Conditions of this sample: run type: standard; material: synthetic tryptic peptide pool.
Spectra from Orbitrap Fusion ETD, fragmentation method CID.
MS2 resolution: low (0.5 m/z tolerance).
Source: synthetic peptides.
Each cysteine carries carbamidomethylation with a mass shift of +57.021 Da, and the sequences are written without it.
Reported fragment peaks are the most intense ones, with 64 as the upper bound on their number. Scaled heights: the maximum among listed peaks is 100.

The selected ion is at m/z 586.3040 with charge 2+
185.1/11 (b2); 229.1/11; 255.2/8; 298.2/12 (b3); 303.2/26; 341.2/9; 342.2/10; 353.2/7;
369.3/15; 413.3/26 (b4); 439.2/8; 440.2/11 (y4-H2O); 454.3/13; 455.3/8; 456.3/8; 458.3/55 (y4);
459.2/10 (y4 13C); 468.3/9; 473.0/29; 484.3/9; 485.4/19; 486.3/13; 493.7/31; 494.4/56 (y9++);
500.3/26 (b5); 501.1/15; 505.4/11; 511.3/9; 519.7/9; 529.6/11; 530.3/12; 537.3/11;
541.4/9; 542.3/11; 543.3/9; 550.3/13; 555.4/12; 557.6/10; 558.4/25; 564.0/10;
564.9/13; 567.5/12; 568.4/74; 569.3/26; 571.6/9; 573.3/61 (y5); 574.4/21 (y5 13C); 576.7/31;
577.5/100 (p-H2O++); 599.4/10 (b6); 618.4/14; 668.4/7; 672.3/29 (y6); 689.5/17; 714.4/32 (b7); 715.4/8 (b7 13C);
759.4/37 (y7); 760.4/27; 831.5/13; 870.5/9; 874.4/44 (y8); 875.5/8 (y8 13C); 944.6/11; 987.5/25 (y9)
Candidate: LALDSVDPEGR (secure, 99%)
Mods: none
Elemental formula: C49H82N14O19
Error: +4.6 ppm
Explained intensity: 46%
Cleavages seen: 6 of 10
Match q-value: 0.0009
Observed mass: 1170.593 Da
Termini: one end was not made by the enzyme
Stretches of unproven order: L1-A2, P8-R11